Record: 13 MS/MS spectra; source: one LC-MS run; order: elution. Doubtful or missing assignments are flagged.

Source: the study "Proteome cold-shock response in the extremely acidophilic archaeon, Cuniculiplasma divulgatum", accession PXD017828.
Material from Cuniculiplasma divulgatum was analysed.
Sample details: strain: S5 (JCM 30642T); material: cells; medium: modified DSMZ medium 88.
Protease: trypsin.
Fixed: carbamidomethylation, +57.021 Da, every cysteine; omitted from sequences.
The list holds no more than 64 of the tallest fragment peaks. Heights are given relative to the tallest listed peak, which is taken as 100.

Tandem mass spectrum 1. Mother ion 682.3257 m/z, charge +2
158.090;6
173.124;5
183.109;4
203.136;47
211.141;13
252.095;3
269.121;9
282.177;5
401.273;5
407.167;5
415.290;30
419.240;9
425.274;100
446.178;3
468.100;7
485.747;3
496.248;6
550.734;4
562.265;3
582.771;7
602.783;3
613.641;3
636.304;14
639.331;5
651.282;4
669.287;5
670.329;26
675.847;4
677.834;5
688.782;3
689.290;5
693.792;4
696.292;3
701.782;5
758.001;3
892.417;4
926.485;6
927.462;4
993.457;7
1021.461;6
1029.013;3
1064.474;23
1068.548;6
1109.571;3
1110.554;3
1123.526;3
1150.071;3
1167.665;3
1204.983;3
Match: VTVGDIQCNTEK (prob. 90%)
Chemical formula: C55H94N16O22S; Calculated monoisotopic mass: 1362.6449 Da; Matched intensity: 8%; Precursor neutral mass: 1362.637 Da
Assigned peaks: 282.18 [b3-H2O], 651.28 [y5], 892.42 [y7], 1064.47 [y9]

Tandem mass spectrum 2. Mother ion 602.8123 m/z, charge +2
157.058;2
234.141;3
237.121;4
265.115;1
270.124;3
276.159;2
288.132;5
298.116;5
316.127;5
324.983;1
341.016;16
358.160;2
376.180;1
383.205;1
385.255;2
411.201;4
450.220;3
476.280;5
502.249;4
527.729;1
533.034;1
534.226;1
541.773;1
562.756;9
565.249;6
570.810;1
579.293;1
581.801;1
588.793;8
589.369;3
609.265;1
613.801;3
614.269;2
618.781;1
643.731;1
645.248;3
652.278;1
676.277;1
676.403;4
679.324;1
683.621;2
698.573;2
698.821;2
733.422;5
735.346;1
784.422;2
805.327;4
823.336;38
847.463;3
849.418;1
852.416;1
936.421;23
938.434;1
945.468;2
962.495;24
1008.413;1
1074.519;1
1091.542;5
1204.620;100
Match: IEDNGSISITR (prob. 99%)
Chemical formula: C49H85N15O20; Calculated monoisotopic mass: 1203.6095 Da; Matched intensity: 45%; Precursor neutral mass: 1203.610 Da
Assigned peaks: 358.16 [b3], 476.28 [y4], 589.37 [y5], 676.40 [y6], 733.42 [y7], 847.46 [y8], 945.47 [y9-NH3], 962.50 [y9], 1074.52 [y10-NH3], 1091.54 [y10], 1204.62 [parent]

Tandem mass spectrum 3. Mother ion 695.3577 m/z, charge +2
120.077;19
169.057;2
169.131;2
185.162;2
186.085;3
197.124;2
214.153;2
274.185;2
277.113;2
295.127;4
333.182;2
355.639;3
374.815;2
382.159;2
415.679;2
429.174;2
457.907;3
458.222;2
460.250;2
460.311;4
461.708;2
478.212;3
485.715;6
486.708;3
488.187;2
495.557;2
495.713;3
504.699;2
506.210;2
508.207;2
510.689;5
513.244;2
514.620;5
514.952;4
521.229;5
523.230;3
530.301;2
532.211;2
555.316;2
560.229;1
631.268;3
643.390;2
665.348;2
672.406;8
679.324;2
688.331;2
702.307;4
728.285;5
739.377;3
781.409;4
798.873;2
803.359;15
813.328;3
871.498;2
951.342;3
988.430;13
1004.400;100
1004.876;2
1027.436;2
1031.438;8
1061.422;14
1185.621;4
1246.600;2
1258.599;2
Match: GFTSSHTLVADVR (prob. 90%)
Chemical formula: C60H96N18O20; Calculated monoisotopic mass: 1388.7048 Da; Matched intensity: 5%; Precursor neutral mass: 1388.701 Da
Assigned peaks: 274.19 [y2], 460.25 [y4], 672.41 [y6], 1185.62 [y11]

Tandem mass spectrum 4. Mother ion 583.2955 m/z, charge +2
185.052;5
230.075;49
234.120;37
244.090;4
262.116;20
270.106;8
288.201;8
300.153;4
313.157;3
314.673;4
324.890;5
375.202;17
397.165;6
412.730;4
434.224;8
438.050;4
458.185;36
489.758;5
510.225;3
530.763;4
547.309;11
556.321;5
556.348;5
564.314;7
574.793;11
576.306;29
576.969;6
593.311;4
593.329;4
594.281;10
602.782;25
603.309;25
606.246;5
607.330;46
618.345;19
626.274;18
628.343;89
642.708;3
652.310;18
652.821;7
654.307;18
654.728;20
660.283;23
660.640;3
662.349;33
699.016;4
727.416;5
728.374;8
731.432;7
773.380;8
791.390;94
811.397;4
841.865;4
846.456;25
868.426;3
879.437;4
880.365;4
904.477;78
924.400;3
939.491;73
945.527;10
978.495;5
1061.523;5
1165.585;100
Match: NFIETGSEIR (prob. 90%)
Chemical formula: C50H80N14O18; Calculated monoisotopic mass: 1164.5775 Da; Matched intensity: 36%; Precursor neutral mass: 1164.576 Da
Assigned peaks: 234.12 [a2], 262.12 [b2], 288.20 [y2], 375.20 [b3], 574.79 [parent-NH3++], 662.35 [y6], 773.38 [y7-H2O], 791.39 [y7], 904.48 [y8], 1165.59 [parent]

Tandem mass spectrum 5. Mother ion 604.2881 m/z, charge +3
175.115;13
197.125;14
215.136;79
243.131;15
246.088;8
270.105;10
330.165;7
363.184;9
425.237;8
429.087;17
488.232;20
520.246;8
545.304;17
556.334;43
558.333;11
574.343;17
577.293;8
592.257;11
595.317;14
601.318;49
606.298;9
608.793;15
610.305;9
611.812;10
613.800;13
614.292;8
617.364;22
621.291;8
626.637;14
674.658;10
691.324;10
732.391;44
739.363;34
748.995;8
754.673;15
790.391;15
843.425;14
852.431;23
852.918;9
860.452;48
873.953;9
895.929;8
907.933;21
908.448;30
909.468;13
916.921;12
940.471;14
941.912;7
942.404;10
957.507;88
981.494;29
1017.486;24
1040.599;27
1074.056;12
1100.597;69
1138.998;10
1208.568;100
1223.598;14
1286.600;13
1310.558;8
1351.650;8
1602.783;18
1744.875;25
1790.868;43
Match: TATADQDSLTGPDSIYR (prob. 60%)
Precursor neutral mass: 1809.842 Da
Assigned peaks: 908.45 [y8], 1223.60 [y11], 1351.65 [y12]

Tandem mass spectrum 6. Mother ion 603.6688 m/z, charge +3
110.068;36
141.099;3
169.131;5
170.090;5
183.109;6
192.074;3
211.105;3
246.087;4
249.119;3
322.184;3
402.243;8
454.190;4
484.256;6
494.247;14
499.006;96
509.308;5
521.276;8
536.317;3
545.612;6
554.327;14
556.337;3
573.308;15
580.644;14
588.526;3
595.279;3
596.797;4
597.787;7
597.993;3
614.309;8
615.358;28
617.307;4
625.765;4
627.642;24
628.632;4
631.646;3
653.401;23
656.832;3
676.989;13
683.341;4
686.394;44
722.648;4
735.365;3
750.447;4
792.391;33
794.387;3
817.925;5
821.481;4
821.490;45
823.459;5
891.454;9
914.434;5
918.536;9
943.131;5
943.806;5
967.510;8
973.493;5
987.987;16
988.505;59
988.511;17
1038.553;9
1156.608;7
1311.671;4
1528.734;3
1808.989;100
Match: KPINTVPAPVGNFETPK (prob. 90%)
Chemical formula: C83H133N21O24; Calculated monoisotopic mass: 1807.9832 Da; Matched intensity: 36%; Precursor neutral mass: 1807.985 Da
Assigned peaks: 402.24 [b8-H2O++], 509.31 [b10++], 521.28 [y10-H2O++], 536.32 [b5-H2O], 554.33 [b5], 597.99 [parent-NH3+++], 653.40 [b6], 735.37 [y6], 750.45 [b7], 792.39 [y7], 821.49 [b8], 891.45 [y8], 918.54 [b9], 988.51 [y9], 1156.61 [y11], 1808.99 [parent]

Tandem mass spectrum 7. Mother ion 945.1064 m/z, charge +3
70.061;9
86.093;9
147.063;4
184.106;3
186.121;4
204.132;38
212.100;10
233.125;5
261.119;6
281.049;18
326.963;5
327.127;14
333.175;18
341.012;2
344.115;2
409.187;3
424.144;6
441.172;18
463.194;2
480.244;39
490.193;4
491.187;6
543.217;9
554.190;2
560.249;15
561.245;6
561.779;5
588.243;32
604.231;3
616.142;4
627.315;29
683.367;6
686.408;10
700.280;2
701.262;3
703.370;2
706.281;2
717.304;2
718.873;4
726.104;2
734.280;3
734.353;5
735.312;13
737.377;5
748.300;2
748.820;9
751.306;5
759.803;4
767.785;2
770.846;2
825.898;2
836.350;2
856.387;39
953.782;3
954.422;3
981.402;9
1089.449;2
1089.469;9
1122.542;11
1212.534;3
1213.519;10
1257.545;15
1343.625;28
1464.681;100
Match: LATPANWQEGDPGVM[Oxidation]GAPGTLEESYAR (prob. 55%)
Precursor neutral mass: 2832.297 Da
Assigned peaks: 561.78 [y10++], 825.90 [y16++], 1122.54 [y10]

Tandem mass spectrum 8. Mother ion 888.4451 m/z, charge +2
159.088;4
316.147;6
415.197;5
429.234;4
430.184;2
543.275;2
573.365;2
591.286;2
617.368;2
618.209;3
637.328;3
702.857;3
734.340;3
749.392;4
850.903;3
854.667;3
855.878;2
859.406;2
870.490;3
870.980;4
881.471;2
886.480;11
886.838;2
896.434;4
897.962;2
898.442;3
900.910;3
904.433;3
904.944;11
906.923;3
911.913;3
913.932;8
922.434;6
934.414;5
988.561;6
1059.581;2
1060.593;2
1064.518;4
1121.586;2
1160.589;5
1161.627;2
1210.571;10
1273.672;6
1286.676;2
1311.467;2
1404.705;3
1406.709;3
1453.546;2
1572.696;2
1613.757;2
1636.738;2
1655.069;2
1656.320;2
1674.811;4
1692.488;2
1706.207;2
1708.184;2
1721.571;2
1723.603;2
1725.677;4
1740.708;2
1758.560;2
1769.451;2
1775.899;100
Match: INGSPETESMIPLYPK (prob. 60%)
Precursor neutral mass: 1774.876 Da
Assigned peaks: 617.37 [y5], 702.86 [y12++], 1160.59 [y10-H2O], 1404.71 [y12], 1775.90 [parent]

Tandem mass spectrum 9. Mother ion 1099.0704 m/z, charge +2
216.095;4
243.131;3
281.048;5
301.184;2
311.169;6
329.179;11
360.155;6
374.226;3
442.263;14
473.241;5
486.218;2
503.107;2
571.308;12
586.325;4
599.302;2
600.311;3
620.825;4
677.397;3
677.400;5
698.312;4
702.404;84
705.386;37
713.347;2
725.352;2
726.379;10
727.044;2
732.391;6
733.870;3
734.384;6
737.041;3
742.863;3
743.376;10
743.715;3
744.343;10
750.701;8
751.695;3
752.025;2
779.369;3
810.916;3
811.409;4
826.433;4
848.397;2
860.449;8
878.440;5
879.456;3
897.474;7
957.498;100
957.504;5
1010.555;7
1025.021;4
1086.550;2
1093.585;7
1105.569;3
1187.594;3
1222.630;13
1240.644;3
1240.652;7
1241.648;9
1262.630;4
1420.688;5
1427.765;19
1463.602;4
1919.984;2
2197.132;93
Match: VAEGEIGGLALTEPGAGSDAAAIK (prob. 90%)
Chemical formula: C94H157N25O35; Calculated monoisotopic mass: 2196.1274 Da; Matched intensity: 45%; Precursor neutral mass: 2196.126 Da
Assigned peaks: 486.22 [b5], 571.31 [y6-NH3], 599.30 [b6], 713.35 [b8], 732.39 [y8], 734.38 [y16-NH3++], 826.43 [b9], 860.45 [y10], 879.46 [b10-H2O], 897.47 [b10], 957.50 [y11], 1010.56 [b11], 1086.55 [y12], 1093.59 [b12-H2O], 1187.59 [y13], 1222.63 [b13-H2O], 1240.64 [b13], 2197.13 [parent]

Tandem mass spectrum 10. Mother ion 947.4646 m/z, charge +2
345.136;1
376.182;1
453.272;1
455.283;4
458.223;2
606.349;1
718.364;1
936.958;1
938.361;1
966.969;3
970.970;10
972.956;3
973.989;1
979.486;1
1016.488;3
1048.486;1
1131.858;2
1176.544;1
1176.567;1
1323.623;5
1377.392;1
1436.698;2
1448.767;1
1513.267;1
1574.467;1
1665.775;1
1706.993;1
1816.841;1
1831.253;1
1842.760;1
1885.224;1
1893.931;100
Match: ESQLIFQDPYDSINPK (prob. 90%)
Chemical formula: C85H128N20O29; Calculated monoisotopic mass: 1892.9156 Da; Matched intensity: 8%; Precursor neutral mass: 1892.915 Da
Assigned peaks: 345.14 [b3], 458.22 [b4], 718.36 [b6], 1048.49 [y9], 1176.54 [y10], 1323.62 [y11], 1436.70 [y12]

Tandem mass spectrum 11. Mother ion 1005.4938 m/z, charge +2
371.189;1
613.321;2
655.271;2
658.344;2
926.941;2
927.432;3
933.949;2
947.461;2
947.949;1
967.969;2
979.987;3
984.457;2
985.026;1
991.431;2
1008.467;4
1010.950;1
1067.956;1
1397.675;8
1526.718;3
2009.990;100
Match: IQEIEPYSVFDESGAIGR (prob. 60%)
Precursor neutral mass: 2008.973 Da
Assigned peaks: 371.19 [b3], 613.32 [b5], 1397.68 [y13], 1526.72 [y14], 2009.99 [parent]

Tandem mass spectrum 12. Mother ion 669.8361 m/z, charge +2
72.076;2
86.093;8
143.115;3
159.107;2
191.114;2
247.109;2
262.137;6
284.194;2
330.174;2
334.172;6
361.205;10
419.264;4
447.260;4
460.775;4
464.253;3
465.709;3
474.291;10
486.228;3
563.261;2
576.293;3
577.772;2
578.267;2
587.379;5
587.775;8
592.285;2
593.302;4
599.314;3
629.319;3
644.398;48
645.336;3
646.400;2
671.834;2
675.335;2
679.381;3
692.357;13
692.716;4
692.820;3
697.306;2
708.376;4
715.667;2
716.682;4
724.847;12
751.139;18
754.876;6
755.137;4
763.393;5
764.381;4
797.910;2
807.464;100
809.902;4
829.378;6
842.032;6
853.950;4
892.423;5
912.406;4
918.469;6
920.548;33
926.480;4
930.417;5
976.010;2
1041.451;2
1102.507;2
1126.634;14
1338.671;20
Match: LSFVESIWSDR (prob. 90%)
Chemical formula: C61H91N15O19; Calculated monoisotopic mass: 1337.6616 Da; Matched intensity: 9%; Precursor neutral mass: 1337.658 Da
Assigned peaks: 419.26 [a4], 447.26 [b4], 563.26 [y4], 576.29 [b5], 645.34 [b6-H2O], 892.42 [y7], 1338.67 [parent]

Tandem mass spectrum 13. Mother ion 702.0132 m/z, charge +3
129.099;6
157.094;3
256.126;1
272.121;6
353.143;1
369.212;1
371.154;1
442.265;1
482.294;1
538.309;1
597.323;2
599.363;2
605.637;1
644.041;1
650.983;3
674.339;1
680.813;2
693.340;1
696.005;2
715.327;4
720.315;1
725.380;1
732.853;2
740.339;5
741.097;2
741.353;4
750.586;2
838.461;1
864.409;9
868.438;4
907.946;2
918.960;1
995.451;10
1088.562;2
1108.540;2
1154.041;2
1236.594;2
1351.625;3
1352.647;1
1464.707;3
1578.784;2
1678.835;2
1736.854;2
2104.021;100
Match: GVDPGTIIDQIMGNSSDKEK (prob. 90%)
Chemical formula: C87H146N24O34S; Calculated monoisotopic mass: 2103.0154 Da; Matched intensity: 73%; Precursor neutral mass: 2103.018 Da
Assigned peaks: 272.12 [b3], 369.21 [PGTI internal], 371.15 [DPGT internal], 597.32 [PGTIID internal], 693.34 [y6], 696.01 [parent-H2O+++], 732.85 [y13++], 864.41 [y8], 868.44 [b9], 907.95 [y17-H2O++], 995.45 [y9], 1108.54 [y10], 1236.59 [y11], 1351.63 [y12], 1464.71 [y13], 1678.84 [y15], 2104.02 [parent]